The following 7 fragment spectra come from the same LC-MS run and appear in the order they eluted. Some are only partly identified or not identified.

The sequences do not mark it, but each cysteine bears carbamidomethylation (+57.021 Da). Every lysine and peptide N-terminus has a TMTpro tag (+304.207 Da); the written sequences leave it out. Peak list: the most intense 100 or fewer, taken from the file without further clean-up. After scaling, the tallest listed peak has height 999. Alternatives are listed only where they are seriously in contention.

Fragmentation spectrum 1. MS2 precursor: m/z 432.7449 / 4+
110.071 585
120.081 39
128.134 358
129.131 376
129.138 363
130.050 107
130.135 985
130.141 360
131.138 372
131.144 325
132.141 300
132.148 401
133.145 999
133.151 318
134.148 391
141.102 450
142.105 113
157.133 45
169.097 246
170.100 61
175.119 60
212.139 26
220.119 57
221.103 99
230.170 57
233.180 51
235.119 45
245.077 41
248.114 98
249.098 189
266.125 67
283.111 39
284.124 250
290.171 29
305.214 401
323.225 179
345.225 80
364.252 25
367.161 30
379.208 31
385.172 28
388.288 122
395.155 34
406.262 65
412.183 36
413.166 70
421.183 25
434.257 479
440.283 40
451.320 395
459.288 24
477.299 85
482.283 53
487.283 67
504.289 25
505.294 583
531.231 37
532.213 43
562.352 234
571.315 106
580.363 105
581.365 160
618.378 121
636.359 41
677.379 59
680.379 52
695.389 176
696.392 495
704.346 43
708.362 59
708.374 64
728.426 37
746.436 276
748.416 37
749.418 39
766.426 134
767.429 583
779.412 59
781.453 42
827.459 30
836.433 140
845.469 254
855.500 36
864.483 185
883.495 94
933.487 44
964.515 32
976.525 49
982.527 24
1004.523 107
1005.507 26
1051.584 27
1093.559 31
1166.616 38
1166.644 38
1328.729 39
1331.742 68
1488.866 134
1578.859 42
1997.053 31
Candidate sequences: {"EAIQHPAD[Dehydrated]EK": "weak", "EAIQHPADE[Dehydrated]K": "very weak"}
Assigned peaks, taking the likeliest candidate: 110.07 [immonium H]; 128.13 [reporter ion]; 129.13 [reporter ion]; 129.14 [reporter ion]; 130.14 [reporter ion]; 130.14 [reporter ion]; 131.14 [reporter ion]; 131.14 [reporter ion]; 132.14 [reporter ion]; 132.15 [reporter ion]; 133.15 [reporter ion]; 133.15 [reporter ion]; 134.15 [reporter ion]; 305.21 [intact tag]; 379.21 [internal IQH]; 395.16 [internal PAD[Dehydrated]E]; 406.26 [a1]; 451.32 [y1]; 477.30 [a2]; 487.28 [b2-H2O]; 505.29 [b2]; 562.35 [y2-H2O]; 580.36 [y2]; 618.38 [b3]; 677.38 [y3]; 728.43 [b4-H2O]; 746.44 [b4]; 748.42 [y4]; 827.46 [y5-H2O]; 845.47 [y5]; 855.50 [a5]; 864.48 [p 2+]; 883.50 [b5]; 964.52 [y6-H2O]; 982.53 [y6]; 1051.58 [b7]; 1093.56 [y7-NH3]

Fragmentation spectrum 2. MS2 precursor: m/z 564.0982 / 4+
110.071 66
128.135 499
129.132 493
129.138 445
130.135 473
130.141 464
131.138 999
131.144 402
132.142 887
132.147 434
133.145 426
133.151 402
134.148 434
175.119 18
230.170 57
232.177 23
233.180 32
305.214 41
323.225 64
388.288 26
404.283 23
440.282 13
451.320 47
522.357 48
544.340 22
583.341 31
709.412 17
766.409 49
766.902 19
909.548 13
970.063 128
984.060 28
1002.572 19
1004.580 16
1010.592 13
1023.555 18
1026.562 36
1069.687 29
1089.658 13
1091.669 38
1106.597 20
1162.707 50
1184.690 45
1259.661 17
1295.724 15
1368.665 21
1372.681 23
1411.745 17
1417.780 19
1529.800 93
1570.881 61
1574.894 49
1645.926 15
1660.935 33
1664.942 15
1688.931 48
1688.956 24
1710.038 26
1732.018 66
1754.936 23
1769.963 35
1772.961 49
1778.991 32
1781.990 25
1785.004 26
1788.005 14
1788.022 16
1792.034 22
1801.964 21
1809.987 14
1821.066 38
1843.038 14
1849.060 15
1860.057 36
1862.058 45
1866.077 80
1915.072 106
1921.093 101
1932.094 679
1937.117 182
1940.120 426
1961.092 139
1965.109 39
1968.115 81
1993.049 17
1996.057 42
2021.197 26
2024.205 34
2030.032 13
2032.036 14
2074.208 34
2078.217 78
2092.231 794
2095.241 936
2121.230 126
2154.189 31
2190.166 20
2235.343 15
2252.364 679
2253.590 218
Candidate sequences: {"VKPNDKDAK plus a sodium ion in place of a proton (+21.982 Da), site not determined": "weak"}
Assigned peaks: 128.14 [reporter ion]; 129.13 [reporter ion]; 129.14 [reporter ion]; 130.14 [reporter ion]; 130.14 [reporter ion]; 131.14 [reporter ion]; 131.14 [reporter ion]; 132.14 [reporter ion]; 132.15 [reporter ion]; 133.15 [reporter ion]; 133.15 [reporter ion]; 134.15 [reporter ion]; 305.21 [intact tag]; 404.28 [b1]; 451.32 [y1]; 522.36 [y2]; 1069.69 [y4]; 1184.69 [b5]; 1417.78 [y7]; 1732.02 [b7]

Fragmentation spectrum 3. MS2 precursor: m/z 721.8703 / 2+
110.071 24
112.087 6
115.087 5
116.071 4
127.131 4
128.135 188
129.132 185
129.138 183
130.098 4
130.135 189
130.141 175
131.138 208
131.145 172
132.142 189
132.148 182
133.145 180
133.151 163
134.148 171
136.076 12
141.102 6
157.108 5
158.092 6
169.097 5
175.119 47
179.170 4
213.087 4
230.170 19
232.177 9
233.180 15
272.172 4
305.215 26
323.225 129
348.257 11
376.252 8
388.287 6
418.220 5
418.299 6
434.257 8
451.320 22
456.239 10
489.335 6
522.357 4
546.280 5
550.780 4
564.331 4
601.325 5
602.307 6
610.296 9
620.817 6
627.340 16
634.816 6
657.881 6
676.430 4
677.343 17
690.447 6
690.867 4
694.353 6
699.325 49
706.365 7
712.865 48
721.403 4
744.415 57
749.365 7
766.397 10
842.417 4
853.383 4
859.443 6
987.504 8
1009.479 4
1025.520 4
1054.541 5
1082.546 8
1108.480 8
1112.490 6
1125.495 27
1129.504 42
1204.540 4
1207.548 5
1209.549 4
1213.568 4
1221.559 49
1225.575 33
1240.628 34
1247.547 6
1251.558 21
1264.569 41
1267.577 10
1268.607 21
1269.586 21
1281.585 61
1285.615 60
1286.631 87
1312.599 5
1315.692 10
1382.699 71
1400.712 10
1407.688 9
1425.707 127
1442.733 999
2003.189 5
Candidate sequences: {"EQDVVQGWR + a sodium ion in place of a proton (+21.982 Da) (site open)": "weak"}
Assigned peaks: 112.09 [immonium R-NH3]; 127.13 [reporter ion]; 128.14 [reporter ion]; 129.13 [reporter ion]; 129.14 [reporter ion]; 130.14 [reporter ion]; 130.14 [reporter ion]; 131.14 [reporter ion]; 131.15 [reporter ion]; 132.14 [reporter ion]; 132.15 [reporter ion]; 133.15 [reporter ion]; 133.15 [reporter ion]; 134.15 [reporter ion]; 157.11 [y1-H2O]; 158.09 [y1-NH3]; 175.12 [y1]; 305.22 [intact tag]; 418.22 [y3]; 456.24 [b1]; 546.28 [y4]; 699.33 [b3]; 712.87 [p-H2O 2+]; 744.42 [y6]; 842.42 [y7-NH3]; 859.44 [y7]; 987.50 [y8]; 1025.52 [b6]; 1054.54 [a7]; 1082.55 [b7]; 1442.73 [p]

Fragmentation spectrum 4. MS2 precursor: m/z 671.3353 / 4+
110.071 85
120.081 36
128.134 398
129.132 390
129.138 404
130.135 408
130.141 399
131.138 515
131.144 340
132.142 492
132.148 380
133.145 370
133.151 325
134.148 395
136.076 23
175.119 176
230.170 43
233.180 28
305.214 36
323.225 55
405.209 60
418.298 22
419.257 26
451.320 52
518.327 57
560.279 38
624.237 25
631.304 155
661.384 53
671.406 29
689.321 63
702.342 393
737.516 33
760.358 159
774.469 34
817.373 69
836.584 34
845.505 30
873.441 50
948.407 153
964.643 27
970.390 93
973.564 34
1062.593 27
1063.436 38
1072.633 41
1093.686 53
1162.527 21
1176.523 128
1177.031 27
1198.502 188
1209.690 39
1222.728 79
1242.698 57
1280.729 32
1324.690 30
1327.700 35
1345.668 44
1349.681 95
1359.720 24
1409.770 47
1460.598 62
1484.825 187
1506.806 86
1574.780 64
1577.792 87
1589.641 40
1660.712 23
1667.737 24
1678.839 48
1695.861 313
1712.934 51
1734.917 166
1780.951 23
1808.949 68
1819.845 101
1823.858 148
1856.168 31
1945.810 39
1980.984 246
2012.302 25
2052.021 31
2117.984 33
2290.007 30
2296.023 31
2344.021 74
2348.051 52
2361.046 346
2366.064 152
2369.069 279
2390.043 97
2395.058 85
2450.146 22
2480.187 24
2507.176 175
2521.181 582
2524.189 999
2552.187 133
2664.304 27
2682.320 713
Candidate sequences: {"KVQEEFDIDMDAPETER plus a sodium ion in place of a proton (+21.982 Da), site not determined": "strong"}
Protein match: Calmodulin regulator protein PCP4 (Pcp4, P63055)
Assigned peaks: 120.08 [immonium F]; 128.13 [reporter ion]; 129.13 [reporter ion]; 129.14 [reporter ion]; 130.14 [reporter ion]; 130.14 [reporter ion]; 131.14 [reporter ion]; 131.14 [reporter ion]; 132.14 [reporter ion]; 132.15 [reporter ion]; 133.15 [reporter ion]; 133.15 [reporter ion]; 134.15 [reporter ion]; 175.12 [y1]; 305.21 [intact tag]; 405.21 [y3]; 631.30 [y5]; 702.34 [y6]; 737.52 [b1]; 817.37 [y7]; 836.58 [b2]; 948.41 [y8]; 964.64 [b3]; 1063.44 [y9]; 1093.69 [b4]; 1176.52 [y10]; 1222.73 [b5]; 1460.60 [y12]; 1506.81 [b7]; 1589.64 [y13]; 1734.92 [b9]; 1945.81 [y16]; 1980.98 [b11]; 2052.02 [b12]; 2682.32 [p]

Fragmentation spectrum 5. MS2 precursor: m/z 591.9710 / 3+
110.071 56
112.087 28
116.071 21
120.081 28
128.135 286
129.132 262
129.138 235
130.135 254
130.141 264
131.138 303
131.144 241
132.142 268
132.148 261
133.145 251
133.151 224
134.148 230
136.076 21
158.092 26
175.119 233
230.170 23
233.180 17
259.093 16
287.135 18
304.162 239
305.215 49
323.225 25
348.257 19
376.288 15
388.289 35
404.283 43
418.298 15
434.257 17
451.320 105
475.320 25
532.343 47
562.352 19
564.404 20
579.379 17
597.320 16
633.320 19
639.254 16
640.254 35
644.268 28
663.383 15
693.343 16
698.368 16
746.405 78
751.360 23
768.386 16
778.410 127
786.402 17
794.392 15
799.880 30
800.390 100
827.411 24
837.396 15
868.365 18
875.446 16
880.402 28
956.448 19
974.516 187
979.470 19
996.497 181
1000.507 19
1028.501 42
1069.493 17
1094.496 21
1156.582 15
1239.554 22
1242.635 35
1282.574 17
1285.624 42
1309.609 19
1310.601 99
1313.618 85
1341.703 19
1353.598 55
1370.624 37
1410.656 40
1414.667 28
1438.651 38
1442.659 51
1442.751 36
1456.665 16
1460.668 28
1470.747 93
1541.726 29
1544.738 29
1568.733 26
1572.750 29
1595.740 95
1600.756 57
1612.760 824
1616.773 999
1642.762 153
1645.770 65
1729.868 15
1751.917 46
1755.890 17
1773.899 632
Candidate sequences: {"VAGMDVELTVEER with a sodium ion in place of a proton (+21.982 Da) (unlocalised)": "strong"}
Protein match: 14-3-3 protein epsilon (Ywhae, P62260)
Assigned peaks: 112.09 [immonium R-NH3]; 128.14 [reporter ion]; 129.13 [reporter ion]; 129.14 [reporter ion]; 130.14 [reporter ion]; 130.14 [reporter ion]; 131.14 [reporter ion]; 131.14 [reporter ion]; 132.14 [reporter ion]; 132.15 [reporter ion]; 133.15 [reporter ion]; 133.15 [reporter ion]; 134.15 [reporter ion]; 158.09 [y1-NH3]; 175.12 [y1]; 287.14 [y2-NH3]; 304.16 [y2]; 305.22 [intact tag]; 376.29 [a1]; 404.28 [b1]; 475.32 [b2]; 532.34 [b3]; 633.32 [y5]; 663.38 [b4]; 746.41 [y6]; 778.41 [b5]; 880.40 [y7-NH3]; 979.47 [y8-NH3]; 996.50 [y8]; 1000.51 [a7]; 1028.50 [b7]; 1094.50 [y9-NH3]; 1242.64 [b9]; 1341.70 [b10]; 1353.60 [y12-NH3]; 1370.62 [y12]; 1442.75 [a11]; 1470.75 [b11]; 1773.90 [p]

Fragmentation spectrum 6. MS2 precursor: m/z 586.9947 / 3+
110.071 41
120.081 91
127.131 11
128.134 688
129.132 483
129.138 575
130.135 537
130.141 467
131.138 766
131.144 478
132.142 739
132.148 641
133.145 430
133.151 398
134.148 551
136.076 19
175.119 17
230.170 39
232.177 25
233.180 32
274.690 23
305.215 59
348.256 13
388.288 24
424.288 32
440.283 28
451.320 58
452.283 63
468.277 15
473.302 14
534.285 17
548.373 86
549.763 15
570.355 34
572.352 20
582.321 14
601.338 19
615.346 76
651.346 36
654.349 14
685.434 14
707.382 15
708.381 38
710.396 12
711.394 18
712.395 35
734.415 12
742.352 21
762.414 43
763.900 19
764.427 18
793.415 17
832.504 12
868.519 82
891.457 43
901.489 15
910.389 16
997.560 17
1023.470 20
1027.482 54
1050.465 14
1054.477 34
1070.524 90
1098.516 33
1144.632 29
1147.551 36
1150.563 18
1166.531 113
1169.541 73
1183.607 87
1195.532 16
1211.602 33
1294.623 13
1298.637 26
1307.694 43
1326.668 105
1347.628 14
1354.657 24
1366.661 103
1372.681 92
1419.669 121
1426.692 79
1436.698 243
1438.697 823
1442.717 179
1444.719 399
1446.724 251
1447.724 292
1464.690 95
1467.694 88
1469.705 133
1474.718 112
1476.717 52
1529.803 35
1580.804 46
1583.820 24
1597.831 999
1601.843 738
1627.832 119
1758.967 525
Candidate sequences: no confident match

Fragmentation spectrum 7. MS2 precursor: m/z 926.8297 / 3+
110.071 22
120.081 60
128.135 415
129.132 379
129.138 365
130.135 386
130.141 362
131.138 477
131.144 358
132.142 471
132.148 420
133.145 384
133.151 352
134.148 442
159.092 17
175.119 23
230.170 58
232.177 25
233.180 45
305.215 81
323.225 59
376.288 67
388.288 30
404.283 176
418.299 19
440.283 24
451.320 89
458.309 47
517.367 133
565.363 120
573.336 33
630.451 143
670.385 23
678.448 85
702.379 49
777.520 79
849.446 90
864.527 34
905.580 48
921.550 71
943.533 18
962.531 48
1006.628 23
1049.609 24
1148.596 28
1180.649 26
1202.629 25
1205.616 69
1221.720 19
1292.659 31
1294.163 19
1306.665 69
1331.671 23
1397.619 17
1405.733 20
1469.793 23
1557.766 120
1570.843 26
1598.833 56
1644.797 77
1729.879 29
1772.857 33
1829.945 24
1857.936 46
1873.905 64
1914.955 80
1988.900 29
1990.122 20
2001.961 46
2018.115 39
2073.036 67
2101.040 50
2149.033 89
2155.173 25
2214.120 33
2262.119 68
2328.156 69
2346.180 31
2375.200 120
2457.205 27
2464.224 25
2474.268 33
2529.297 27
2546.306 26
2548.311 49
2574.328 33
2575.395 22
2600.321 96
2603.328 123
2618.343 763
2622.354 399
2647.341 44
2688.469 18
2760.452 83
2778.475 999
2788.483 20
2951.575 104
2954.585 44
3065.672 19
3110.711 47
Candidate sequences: {"VLLFQTQSPEEMQGWINK with a sodium ion in place of a proton (+21.982 Da); the site is not settled": "strong"}
Protein match: Pleckstrin and Sec7 domain containing 3 (Psd3, A0A8I5Y8H6)
Assigned peaks: 120.08 [immonium F]; 128.14 [reporter ion]; 129.13 [reporter ion]; 129.14 [reporter ion]; 130.14 [reporter ion]; 130.14 [reporter ion]; 131.14 [reporter ion]; 131.14 [reporter ion]; 132.14 [reporter ion]; 132.15 [reporter ion]; 133.15 [reporter ion]; 133.15 [reporter ion]; 134.15 [reporter ion]; 159.09 [immonium W]; 305.22 [intact tag]; 376.29 [a1]; 404.28 [b1]; 451.32 [y1]; 517.37 [b2]; 565.36 [y2]; 630.45 [b3]; 678.45 [y3]; 777.52 [b4]; 864.53 [y4]; 905.58 [b5]; 921.55 [y5]; 1006.63 [b6]; 1049.61 [y6]; 1180.65 [y7]; 1221.72 [b8]; 1292.66 [y8-NH3]; 1469.79 [b10]; 1557.77 [y10]; 1570.84 [a11]; 1598.83 [b11]; 1644.80 [y11]; 1729.88 [b12]; 1772.86 [y12]; 1829.95 [a13]; 1857.94 [b13]; 1873.91 [y13]; 1914.96 [b14]; 2001.96 [y14]; 2073.04 [a15]; 2101.04 [b15]; 2149.03 [y15]; 2214.12 [b16]; 2262.12 [y16]; 2328.16 [b17]; 2375.20 [y17]; 2778.48 [p]

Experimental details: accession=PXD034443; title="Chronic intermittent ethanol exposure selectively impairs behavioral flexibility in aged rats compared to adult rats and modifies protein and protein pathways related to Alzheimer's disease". Sample organism: Rattus norvegicus. Conditions of this sample: material: hippocampus; time: aged (70 weeks old at start); tmt mix: ethanol gavage and water gavage rats; fraction: 15. Enzyme used for proteolysis: trypsin. These spectra were measured on Q Exactive HF.